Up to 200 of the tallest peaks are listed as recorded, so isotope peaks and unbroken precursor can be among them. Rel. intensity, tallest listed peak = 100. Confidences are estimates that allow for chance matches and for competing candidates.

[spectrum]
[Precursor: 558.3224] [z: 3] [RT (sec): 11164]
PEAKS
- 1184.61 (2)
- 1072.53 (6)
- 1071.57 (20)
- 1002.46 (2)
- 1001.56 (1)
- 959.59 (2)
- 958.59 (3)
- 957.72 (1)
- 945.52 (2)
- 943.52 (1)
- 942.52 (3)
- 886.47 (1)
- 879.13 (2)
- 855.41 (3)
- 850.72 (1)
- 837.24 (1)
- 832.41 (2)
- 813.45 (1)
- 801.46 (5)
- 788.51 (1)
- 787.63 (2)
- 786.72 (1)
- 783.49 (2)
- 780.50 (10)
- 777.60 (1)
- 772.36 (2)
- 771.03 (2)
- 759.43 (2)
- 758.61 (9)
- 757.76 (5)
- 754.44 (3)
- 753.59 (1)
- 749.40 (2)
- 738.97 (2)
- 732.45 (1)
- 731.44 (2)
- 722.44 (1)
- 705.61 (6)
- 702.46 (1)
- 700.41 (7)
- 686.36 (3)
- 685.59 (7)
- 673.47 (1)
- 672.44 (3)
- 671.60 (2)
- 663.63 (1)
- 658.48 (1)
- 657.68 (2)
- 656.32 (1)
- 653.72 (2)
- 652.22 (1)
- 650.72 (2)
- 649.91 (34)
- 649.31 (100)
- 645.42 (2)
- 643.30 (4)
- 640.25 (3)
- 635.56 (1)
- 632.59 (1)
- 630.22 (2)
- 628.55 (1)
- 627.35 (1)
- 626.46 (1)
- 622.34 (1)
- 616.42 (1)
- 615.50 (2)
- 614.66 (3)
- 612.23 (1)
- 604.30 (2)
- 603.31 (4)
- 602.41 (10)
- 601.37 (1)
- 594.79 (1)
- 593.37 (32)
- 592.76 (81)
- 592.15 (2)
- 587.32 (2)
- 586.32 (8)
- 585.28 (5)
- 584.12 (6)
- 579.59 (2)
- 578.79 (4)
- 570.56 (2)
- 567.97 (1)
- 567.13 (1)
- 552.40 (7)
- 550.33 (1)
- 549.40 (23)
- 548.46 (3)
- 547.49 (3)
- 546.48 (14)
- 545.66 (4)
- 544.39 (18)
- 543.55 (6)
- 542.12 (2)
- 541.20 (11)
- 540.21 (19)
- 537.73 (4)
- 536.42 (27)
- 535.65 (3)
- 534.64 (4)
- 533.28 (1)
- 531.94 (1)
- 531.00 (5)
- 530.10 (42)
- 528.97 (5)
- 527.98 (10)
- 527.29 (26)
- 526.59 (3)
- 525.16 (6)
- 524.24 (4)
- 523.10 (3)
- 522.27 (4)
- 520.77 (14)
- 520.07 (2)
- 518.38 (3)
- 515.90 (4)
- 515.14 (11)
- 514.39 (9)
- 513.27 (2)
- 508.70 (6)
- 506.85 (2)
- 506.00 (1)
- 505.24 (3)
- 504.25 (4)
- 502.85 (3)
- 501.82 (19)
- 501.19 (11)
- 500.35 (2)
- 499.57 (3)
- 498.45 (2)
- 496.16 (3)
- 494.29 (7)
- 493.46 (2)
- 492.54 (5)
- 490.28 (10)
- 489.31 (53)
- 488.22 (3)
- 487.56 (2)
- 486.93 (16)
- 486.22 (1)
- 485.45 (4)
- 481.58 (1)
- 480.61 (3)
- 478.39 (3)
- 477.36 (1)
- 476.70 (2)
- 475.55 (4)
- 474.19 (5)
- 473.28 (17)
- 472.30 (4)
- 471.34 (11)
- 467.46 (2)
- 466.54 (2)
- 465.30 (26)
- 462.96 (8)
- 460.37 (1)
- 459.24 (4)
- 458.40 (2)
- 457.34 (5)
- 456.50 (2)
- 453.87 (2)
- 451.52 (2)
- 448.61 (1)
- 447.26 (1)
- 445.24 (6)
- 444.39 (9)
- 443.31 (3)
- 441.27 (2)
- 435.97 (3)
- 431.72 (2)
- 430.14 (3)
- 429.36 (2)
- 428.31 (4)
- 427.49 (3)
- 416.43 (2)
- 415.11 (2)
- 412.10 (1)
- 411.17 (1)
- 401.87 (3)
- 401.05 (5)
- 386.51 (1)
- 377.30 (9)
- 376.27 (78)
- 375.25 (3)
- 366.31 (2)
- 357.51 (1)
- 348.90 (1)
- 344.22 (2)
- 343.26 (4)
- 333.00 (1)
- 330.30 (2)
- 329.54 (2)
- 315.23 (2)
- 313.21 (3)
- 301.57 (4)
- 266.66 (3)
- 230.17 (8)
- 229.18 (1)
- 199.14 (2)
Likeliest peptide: [+229.1629]-TFFETSEILK[+229.1629]
Confidence: 0.90
Modifications: a TMT 6/10/11-plex tag on the N-terminus and a TMT 6/10/11-plex tag on K10 | Chemical formula: C73[13C]8H127N13[15N]2O22 | Theoretical neutral mass: 1671.9489 Da | Explained intensity: 37% | Species: Rattus norvegicus | Residues whose order the peaks leave open: T1-F2, F3-E4
Peak annotations:
376.27	y1
489.31	y2
602.41	y3
731.44	y4
478.39	b2
754.44	b4
855.41	b5
942.52	b6
1071.57	b7
536.42	b7^2
1184.61	b8
592.76	b8^2
649.31	b9^2
471.34	y2-H2O
527.29	b7-H2O^2
377.30	y1 M+1
490.28	y2 M+1
603.31	y3 M+1
943.52	b6 M+1
1072.53	b7 M+1

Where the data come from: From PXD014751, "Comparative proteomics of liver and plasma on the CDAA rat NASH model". Source organism: Rattus norvegicus. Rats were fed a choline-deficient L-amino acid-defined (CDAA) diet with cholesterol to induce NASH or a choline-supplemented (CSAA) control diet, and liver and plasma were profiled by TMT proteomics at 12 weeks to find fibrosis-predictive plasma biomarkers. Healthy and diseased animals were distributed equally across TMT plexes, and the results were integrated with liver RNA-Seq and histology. The sample: strain: Han Wistar (RjHan:WI); time: 12 weeks on diet; diet: CDAA and CSAA animals mixed in one TMT plex. Peptides were produced with trypsin as the protease. How were the spectra acquired? On Orbitrap Fusion Lumos, using CID. MS2 resolution: low (0.5 m/z tolerance).